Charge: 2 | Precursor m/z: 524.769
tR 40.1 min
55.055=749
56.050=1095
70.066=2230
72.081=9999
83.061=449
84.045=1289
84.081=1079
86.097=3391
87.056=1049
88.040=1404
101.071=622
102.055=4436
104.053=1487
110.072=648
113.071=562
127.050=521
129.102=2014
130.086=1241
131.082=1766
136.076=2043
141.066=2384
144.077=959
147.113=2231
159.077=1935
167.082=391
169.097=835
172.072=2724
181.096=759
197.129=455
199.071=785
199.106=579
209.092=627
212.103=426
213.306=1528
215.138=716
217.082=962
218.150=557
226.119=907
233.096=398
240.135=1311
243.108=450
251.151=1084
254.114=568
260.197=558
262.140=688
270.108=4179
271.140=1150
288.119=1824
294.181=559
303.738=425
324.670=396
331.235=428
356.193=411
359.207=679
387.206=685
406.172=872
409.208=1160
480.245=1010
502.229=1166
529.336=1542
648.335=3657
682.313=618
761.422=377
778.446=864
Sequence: ASELPAAFDK
Certainty: very high
Mods: none
Elemental formula: C47H73N11O16
Calculated monoisotopic mass: 1047.5237 Da
Bonds covered: 7 of 9
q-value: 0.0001
Order not shown by the fragments: A1-S2, P5-A6
Assignments:
  70.066 imm(P)
  84.045 imm(E-H2O)
  84.081 imm(K-NH3)
  86.097 imm(L/I)
  88.040 imm(D)
  102.055 imm(E)
  129.102 y1-H2O
  130.086 y1-NH3
  131.082 a2
  141.066 b2-H2O
  147.113 y1
  159.077 b2
  240.135 internal PAA
  262.140 y2
  270.108 b3-H2O
  288.119 b3
  324.670 y6^2
  387.206 internal PAAF
  409.208 y3
  480.245 y4
  502.229 internal PAAFD
  648.335 y6
  761.422 y7

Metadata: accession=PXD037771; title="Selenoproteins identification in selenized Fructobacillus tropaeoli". Organism(s): Fructobacillus tropaeoli. The study examines how the lactic acid bacterium Fructobacillus tropaeoli CRL 2034 makes selenoproteins. Cells were grown with 0 or 5 ppm selenium, and their cell-free extracts were separated by size-exclusion chromatography with selenium detection by ICP-MS. The main selenium peak was then digested and analysed by shotgun proteomics. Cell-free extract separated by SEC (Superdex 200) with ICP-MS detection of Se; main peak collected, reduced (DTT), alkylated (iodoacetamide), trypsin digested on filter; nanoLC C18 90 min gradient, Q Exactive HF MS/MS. Proteins were digested with trypsin. The peptide ions were fragmented by HCD; the mass spectrometer was Q Exactive HF.